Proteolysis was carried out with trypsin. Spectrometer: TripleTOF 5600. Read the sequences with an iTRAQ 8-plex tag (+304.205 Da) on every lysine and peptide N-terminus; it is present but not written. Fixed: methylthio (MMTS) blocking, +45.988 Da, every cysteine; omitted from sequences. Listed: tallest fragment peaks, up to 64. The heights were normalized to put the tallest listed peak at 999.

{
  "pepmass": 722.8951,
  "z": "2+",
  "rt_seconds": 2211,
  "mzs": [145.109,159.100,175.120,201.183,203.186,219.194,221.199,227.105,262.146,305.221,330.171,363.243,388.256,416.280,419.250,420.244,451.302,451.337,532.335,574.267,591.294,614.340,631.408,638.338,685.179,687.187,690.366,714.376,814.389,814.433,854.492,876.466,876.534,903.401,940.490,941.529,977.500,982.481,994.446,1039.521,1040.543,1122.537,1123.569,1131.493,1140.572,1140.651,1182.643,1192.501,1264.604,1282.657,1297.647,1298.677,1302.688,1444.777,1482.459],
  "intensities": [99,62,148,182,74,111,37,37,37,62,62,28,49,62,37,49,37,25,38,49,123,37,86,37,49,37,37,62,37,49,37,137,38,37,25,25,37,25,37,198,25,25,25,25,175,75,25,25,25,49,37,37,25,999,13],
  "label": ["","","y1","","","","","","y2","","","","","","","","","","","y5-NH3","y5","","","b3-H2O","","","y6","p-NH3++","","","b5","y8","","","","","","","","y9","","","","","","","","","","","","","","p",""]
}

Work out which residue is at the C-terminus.
R, that is, arginine.

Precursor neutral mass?
1443.776 Da, obtained as 2 × (m/z − 1.00728).

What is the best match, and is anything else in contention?
TYSVVPMTSR
Reliability: 99%